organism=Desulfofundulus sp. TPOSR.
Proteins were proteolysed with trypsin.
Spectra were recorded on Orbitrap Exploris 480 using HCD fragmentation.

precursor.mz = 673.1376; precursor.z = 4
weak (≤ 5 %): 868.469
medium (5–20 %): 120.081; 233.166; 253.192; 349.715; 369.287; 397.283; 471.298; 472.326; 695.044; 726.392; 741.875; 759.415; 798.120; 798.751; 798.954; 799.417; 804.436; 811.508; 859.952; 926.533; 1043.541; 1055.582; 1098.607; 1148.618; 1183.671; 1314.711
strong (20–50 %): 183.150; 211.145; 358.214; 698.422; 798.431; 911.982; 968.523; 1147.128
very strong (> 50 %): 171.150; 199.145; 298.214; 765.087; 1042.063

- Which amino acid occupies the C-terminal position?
  R = arginine.

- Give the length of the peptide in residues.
  A total of 24 residues.

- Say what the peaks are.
  120.081 (Imm-F) | 171.150 (a2) | 183.150 (PL-CO internal) | 199.145 (b2) | 211.145 (PL internal) | 298.214 (b3) | 349.715 (y6^2+) | 358.214 (PLF internal) | 369.287 (a4) | 397.283 (b4) | 471.298 (PLFL internal) | 472.326 (y4) | 695.044 (y18^3+) | 698.422 (y6) | 726.392 (y12^2+) | 765.087 (y20^3+) | 804.436 (y14^2+) | 811.508 (y7) | 859.952 (y15-NH3^2+) | 868.469 (y15^2+) | 911.982 (y16^2+) | 926.533 (y8) | 968.523 (y17^2+) | 1042.063 (y18^2+) | 1055.582 (y9) | 1098.607 (y19^2+) | 1147.128 (y20^2+) | 1183.671 (y10) | 1314.711 (y11)

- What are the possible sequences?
  VVVVPLFLSQGVHMKEDIPEILAR
Match confidence: 0.99

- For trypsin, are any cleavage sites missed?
  1 altogether: after K15.